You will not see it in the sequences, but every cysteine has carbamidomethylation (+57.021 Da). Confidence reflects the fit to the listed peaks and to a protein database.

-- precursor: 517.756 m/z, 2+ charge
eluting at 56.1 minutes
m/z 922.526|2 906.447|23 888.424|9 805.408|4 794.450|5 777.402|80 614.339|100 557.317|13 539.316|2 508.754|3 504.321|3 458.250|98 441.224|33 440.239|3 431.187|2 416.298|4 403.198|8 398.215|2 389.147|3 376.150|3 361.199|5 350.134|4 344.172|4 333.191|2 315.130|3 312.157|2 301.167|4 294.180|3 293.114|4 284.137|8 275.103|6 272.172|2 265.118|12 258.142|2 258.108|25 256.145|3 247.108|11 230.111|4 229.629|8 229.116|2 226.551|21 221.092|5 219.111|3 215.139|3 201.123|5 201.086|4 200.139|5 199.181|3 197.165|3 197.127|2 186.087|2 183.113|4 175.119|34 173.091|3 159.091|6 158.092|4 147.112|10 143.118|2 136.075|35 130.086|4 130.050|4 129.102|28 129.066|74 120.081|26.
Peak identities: 129.066: b2, 136.075: Y immonium, 158.092: y1-NH3, 159.091: W immonium, 173.091: internal AE-CO, 175.119: y1, 197.127: internal VP, 201.086: internal AE, 221.092: internal YG, 230.111: a3, 256.145: internal PW-CO, 258.108: b3, 265.118: internal EY-CO, 275.103: internal EY-H2O, 284.137: internal PW, 293.114: internal EY, 344.172: y2-NH3, 350.134: internal EYG, 361.199: y2, 440.239: y3-H2O, 441.224: y3-NH3, 458.250: y3, 508.754: precursor-H2O²⁺, 557.317: y4, 614.339: y5, 777.402: y6, 906.447: y7
Match: GAEYGVPWR
Conf.: very strong, 99%
Calculated mass: 1033.4981 Da
From protein: ABC transporter substrate-binding protein (CBS1_05495, A0ABX5QRX1)
Species: Fervidobacterium changbaicum
Measured neutral mass: 1033.497 Da

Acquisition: The sample was prepared from Fervidobacterium changbaicum. Digestion of the proteins employed trypsin. Run on Orbitrap Exploris 480.